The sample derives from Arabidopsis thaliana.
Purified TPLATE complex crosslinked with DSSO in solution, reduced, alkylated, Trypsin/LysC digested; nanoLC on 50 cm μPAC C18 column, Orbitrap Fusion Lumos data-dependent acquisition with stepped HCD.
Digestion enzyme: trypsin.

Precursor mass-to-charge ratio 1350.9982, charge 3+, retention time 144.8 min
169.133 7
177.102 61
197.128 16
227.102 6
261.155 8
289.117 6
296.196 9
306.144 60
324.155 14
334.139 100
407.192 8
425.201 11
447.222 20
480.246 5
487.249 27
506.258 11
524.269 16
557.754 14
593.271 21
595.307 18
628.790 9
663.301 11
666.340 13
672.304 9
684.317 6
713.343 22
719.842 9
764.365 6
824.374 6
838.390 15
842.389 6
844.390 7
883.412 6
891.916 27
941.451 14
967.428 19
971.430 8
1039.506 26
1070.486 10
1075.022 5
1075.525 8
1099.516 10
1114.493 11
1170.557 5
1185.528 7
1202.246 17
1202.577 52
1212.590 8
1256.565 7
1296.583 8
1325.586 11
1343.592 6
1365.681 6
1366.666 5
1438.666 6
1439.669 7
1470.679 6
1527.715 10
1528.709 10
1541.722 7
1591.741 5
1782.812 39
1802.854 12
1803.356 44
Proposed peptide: (cam)-FELPPETVAAGDEFAASLAPVVPESEQLKEEPEPENK
Est. probability: 30%
Other candidates: FE(cam)LPPETVAAGDEFAASLAPVVPESEQLKEEPEPENK, probability 5%
Peaks accounted for, assuming the first:
334.139	b2
177.102	a1
306.144	a2
1202.577	y34^3 13C
1803.356	y34^2 13C
1782.812	y15
487.249	y4
891.916	y15^2
1039.506	y18^2
713.343	y6
447.222	b3
595.307	internal PPETVA
1202.246	y34^3
524.269	internal PPETV
197.128	internal PV
324.155	internal PPE
941.451	y16^2
1802.854	y34^2
425.201	internal PPET
1099.516	y9
296.196	internal PVV
1212.590	y10
971.430	y8
1075.525	y19^2 13C
261.155	y2
169.133	internal PV-CO
842.389	y7
684.317	internal PESEQL
227.102	internal PE
883.412	y15-NH3^2
824.374	y7-H2O
1075.022	y19^2